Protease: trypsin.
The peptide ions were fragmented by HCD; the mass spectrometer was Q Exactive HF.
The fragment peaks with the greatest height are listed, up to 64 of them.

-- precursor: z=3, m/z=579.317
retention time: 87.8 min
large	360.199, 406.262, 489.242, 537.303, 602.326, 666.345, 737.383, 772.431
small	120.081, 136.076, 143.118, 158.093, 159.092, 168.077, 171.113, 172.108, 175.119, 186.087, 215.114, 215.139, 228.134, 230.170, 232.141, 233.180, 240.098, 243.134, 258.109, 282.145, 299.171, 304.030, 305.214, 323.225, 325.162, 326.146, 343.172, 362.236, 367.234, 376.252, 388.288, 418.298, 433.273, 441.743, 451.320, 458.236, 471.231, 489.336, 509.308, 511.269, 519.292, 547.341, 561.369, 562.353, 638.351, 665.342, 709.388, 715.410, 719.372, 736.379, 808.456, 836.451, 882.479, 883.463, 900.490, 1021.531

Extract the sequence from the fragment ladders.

Precursor neutral mass is 1734.929 Da (m/z 579.317, charge state 3+).

From the C-terminus, the y series, with water plus one proton (19.018) as its origin:
y1 175.119: +156.101 = R
y2 232.141: +57.022 = G
y3 360.199: +128.058 = Q
y4 489.242: +129.043 = E
y5 602.326: +113.084 = L/I
y6 715.410: +113.084 = L/I
y7 772.431: +57.021 = G
y8 900.490: +128.059 = Q
Difference between MH+ and the last y ion: 835.45 = a stretch that the mass alone does not identify

b series | from N-terminus | start H+ (1.007):
b1 406.262: +405.255 = T with the terminal +304.21
b2 537.303: +131.041 = M
b3 666.345: +129.042 = E
b4 737.383: +71.038 = A
b5 836.451: +99.068 = V
b7 1021.531: +185.080 = a gap (could be A + N, or G + Q, in either order)

[+304.2071]-TMEAVQGLLEQGR, calculated mass 1734.926 Da, is the peptide that was matched. The steps do not tell L from I, so the letters chosen there are not shown by the ladders.

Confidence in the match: very strong, 99%
Identified fragments:
143.118  int(AV-CO)
158.093  y(1)-NH3
171.113  int(AV)
175.119  y(1)
186.087  int(QG)
215.114  y(2)-NH3
215.139  int(LE-CO)
228.134  int(VQ)
232.141  y(2)
240.098  int(EQ-H2O)
243.134  int(LE)
258.109  int(EQ)
299.171  int(AVQ)
305.214  intact tag
343.172  y(3)-NH3
360.199  y(3)
406.262  b(1)
441.743  y(8)-H2O++
471.231  y(4)-H2O
489.242  y(4)
509.308  a(2)
519.292  b(2)-H2O
537.303  b(2)
602.326  y(5)
638.351  a(3)
666.345  b(3)
709.388  a(4)
715.410  y(6)
719.372  b(4)-H2O
737.383  b(4)
772.431  y(7)
808.456  a(5)
836.451  b(5)
882.479  y(8)-H2O
883.463  y(8)-NH3
900.490  y(8)
1021.531  b(7)